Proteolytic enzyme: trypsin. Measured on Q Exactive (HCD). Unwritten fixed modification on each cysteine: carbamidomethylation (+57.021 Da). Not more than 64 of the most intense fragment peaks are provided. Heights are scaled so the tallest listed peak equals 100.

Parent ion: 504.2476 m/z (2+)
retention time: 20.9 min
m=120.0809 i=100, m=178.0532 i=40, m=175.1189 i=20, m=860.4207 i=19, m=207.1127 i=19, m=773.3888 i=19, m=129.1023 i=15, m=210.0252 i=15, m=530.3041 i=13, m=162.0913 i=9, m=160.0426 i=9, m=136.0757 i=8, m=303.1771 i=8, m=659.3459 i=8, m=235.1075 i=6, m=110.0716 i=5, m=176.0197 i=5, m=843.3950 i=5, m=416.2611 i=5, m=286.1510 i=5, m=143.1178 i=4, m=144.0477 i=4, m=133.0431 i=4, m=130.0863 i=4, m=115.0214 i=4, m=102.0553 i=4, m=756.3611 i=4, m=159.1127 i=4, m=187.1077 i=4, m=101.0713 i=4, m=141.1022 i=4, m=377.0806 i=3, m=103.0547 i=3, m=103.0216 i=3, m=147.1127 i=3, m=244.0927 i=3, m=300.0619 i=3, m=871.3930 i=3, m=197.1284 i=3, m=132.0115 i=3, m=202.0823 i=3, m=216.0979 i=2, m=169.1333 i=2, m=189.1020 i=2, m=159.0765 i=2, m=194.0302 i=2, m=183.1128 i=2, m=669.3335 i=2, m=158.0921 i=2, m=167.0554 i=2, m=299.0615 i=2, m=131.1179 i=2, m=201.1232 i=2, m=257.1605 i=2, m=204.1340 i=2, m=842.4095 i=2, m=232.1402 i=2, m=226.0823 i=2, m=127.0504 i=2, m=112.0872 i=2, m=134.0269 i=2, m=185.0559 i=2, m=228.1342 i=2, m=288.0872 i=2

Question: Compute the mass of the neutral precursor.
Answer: Take the m/z, subtract 1.00728, multiply what remains by 2, and you get 1006.481 Da.

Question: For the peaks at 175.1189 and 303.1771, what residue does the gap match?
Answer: The spacing of 128.0582 matches glutamine (Q), whose residue mass is 128.0586.

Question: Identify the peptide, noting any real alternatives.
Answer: FSNENIQR, probability 0.99

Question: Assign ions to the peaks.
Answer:
ion	m/z
immonium Q	101.07
immonium E	102.06
immonium R-NH3	112.09
immonium F	120.08
y(1)-NH3	158.09
y(1)	175.12
int. SN	202.08
a(2)	207.11
int. NE-CO	216.10
int. NE-H2O	226.08
int. NI	228.13
b(2)	235.11
int. NE	244.09
y(2)-NH3	286.15
y(2)	303.18
y(3)	416.26
y(4)	530.30
y(5)	659.35
y(6)-NH3	756.36
y(6)	773.39
y(7)-H2O	842.41
y(7)-NH3	843.40
y(7)	860.42

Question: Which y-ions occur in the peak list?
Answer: y1, y2, y3, y4, y5, y6 and y7.

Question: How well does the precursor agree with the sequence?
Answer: Calculated m/z: 504.2489; error: -2.5 ppm.

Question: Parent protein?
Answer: Tektin (A0A1I8GGS5), residues 462 to 469 (not unique: other genes encoding it, 3).

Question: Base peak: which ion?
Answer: The peak at m/z 120.0809 comes from immonium F, that is, the immonium ion of phenylalanine.